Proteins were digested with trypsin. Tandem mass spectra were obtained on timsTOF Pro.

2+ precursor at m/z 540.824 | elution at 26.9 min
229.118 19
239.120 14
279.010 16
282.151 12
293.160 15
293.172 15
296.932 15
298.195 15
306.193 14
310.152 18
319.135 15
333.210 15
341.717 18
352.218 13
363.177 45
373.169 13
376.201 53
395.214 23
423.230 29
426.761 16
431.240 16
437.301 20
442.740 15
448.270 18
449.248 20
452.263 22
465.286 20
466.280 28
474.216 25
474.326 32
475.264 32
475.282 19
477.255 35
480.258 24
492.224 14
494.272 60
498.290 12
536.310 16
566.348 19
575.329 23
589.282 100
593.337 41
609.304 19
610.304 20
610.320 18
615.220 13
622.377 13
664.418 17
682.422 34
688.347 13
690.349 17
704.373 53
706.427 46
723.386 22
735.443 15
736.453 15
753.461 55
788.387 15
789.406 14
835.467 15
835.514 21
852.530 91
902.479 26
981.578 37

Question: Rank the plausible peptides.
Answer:
  VEVAAHTLIK (secure)

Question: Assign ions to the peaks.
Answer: 474.326 y4 | 306.193 y5 2+ | 682.422 y6 | 341.717 y6 2+ | 753.461 y7 | 852.530 y8 | 426.761 y8 2+ | 981.578 y9 | 229.118 b2 | 664.418 y6-H2O | 735.443 y7-H2O | 835.514 y8-NH3 | 690.349 b7-H2O | 310.152 int AHT

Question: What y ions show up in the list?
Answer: y4, y5, y6, y7, y8 and y9.

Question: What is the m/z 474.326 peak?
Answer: m/z 474.326 is y4: the last 4 residues (TLIK), charge 1+.

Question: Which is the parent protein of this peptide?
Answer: Sulfhydryl oxidase (qsox1, A0A8D0CYQ7, Sander lucioperca), residues 324 to 333.

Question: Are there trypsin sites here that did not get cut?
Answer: No.